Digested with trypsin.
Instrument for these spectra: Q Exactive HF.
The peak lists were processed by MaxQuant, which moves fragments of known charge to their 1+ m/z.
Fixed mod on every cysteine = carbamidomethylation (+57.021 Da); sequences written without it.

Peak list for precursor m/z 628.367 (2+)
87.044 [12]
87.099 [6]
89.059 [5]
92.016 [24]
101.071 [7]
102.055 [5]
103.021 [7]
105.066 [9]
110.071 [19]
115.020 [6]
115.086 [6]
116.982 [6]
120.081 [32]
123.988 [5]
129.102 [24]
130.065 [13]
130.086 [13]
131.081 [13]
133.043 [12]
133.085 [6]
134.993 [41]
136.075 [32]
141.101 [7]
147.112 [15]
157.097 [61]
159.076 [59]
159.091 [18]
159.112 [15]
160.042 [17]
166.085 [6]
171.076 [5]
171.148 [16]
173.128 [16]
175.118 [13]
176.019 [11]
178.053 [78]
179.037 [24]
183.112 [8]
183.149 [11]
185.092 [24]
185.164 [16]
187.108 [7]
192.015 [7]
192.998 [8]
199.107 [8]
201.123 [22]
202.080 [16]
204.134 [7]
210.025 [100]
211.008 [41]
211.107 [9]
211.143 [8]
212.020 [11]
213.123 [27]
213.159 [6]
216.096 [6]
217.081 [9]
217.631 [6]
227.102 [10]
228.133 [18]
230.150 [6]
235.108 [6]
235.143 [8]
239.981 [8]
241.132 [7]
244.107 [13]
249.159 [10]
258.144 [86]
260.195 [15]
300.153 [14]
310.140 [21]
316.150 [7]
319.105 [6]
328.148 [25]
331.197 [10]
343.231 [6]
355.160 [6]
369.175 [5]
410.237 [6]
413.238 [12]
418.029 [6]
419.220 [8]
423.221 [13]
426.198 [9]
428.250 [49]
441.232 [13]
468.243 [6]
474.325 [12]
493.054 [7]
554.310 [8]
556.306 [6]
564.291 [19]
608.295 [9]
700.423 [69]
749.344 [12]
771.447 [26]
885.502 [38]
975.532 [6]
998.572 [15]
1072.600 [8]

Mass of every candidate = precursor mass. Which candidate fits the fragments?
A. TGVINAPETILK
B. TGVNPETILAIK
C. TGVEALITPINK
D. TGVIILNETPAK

The answer is TGVINAPETILK, option A.

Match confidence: 0.99
Fragment ions: 258.144 is b3, 700.423 is y6, 159.076 is b2, 885.502 is y8, 771.447 is y7, 328.148 is internal-PET, 129.102 is y1-H2O, 310.140 is internal-PET-H2O, 260.195 is y2, 998.572 is y9, 147.112 is y1, 130.086 is y1-NH3, 131.081 is a2, 441.232 is internal-PETI, 474.325 is y4, 468.243 is b5-NH3, 230.150 is a3, 556.306 is b6, 102.055 is E immonium